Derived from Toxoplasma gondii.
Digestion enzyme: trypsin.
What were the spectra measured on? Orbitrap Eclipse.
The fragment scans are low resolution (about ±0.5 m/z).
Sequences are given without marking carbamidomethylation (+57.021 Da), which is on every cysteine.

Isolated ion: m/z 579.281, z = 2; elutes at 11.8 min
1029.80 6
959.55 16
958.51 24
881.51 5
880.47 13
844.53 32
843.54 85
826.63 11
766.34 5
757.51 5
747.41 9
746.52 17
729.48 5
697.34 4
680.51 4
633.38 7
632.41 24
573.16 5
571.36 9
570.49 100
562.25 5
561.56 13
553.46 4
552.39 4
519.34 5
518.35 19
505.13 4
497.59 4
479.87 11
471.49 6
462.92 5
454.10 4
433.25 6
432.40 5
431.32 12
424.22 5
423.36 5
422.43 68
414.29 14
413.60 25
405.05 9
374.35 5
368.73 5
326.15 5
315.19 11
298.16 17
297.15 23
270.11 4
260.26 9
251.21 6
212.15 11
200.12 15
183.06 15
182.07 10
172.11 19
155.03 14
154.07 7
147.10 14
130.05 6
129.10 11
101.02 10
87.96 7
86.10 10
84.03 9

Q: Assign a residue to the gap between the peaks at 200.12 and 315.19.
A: The peaks are 115.07 apart, matching aspartate (D) with residue mass 115.03.

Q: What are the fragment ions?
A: 147.10 (y1), 260.26 (y2), 374.35 (y3), 431.32 (y4), 518.35 (y5), 632.41 (y6), 746.52 (y7), 843.54 (y8), 422.43 (y8++), 958.51 (y9), 479.87 (y9++), 200.12 (b2), 315.19 (b3), 129.10 (y1-H2O), 414.29 (y4-NH3), 729.48 (y7-NH3), 182.07 (b2-H2O), 183.06 (b2-NH3), 297.15 (b3-H2O), 766.34 (b8-H2O), 880.47 (b9-H2O), 101.02 (a1), 172.11 (a2), 570.49 (parent-H2O++), 86.10 (imm(L/I)), 519.34 (y5 isotope), 633.38 (y6 isotope), 747.41 (y7 isotope), 844.53 (y8 isotope), 959.55 (y9 isotope)

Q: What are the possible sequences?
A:
1. QADPNNSGNIK: 0.99

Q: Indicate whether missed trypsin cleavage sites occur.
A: The peptide contains none.

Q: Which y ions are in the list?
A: y1, y2, y3, y4, y5, y6, y7, y8 and y9.

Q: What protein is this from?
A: Calmodulin (TGME49_305050, A0A125YT26), residues 114 to 124.